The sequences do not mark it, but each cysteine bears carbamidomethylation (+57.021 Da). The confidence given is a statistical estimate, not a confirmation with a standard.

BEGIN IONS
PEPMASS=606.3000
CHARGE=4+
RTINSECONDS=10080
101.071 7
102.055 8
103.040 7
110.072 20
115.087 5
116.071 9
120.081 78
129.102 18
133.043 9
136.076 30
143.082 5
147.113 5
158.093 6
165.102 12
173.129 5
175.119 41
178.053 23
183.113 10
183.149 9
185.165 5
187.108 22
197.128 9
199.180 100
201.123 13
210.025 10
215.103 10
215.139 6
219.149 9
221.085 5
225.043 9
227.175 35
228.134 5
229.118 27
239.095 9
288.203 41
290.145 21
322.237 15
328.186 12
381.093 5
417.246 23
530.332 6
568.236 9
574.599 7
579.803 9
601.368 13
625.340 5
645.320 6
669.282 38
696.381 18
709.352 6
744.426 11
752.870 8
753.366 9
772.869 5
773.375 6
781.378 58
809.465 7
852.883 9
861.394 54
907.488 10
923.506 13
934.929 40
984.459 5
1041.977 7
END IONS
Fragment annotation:
175.119: y_1 +R
288.203: y_2 +L
417.246: y_3 +E
579.803: y_9^2+
645.320: y_10^2+ +M
709.352: y_11^2+ +Q
752.870: y_12^2+ +S
781.378: y_13^2+ +G
861.394: y_14^2+ +C
574.599: y_14^3+
934.929: y_15^2+ +F
984.459: y_16^2+ +V
1041.977: y_17^2+ +D
227.175: b_2 +LI
158.093: y_1-NH3
772.869: y_13-NH3^2+
852.883: y_14-NH3^2+
199.180: a_2
187.108: int. DV-CO
201.123: int. LD-CO
215.103: int. DV
229.118: int. LD
328.186: int. LDV
101.071: immonium Q
102.055: immonium E
110.072: immonium H
120.081: immonium F
133.043: immonium C(cam)
753.366: y_12^2+ 13C
773.375: y_13-NH3^2+ 13C
Putative IDs:
#1 LILDVFCGSQMHFVRSDELR: 90%
Modifications: only the fixed ones | Molecular formula: C106H168N30O31S2 | Precursor error: -9.2 ppm | Backbone bonds with an ion: 13 of 19 | Protein's organism: Homo sapiens | Observed mass: 2421.171 Da | Order taken from the database: H12-D17

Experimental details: The material is from Homo sapiens. Digestion protease: trypsin. MS2 fragmentation method: HCD.